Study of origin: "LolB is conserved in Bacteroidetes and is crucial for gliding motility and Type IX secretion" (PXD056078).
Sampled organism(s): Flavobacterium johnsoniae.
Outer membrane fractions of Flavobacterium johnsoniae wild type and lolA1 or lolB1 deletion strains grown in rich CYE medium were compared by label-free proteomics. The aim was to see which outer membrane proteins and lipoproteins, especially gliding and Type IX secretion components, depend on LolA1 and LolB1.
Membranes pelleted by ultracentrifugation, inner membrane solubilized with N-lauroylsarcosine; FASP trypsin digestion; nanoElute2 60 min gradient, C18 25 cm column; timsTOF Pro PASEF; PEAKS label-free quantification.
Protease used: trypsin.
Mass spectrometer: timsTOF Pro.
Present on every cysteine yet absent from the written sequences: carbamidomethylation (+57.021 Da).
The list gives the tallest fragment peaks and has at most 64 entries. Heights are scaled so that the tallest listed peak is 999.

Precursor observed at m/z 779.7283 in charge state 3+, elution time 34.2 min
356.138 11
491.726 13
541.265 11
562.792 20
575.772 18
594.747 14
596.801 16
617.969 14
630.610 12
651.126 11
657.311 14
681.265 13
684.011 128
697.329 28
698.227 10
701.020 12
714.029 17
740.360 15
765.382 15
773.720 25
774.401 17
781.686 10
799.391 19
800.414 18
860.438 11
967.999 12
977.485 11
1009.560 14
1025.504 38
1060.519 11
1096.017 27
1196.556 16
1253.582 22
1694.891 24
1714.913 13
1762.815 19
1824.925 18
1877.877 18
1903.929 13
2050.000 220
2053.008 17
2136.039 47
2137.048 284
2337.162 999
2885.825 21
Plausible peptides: {"SLSPEELAKEEHKDFSSYIK": "fairly confident, 90%"}
PTMs: none
Intensity explained: 77%
Bonds covered: 5 of 19
Protein: UDP-glucuronate decarboxylase (Fjoh_1037, A5FL45)
Residues: 308-327
Neutral mass: 2336.163 Da
Ion assignments: 562.792: y9^2; 1694.891: y14; 2050.000: y17; 1025.504: y17^2; 684.011: y17^3; 2137.048: y18; 1096.017: b19^2; 1060.519: y18-17^2; 1196.556: b11-17; 773.720: parent-18^3; 2337.162: parent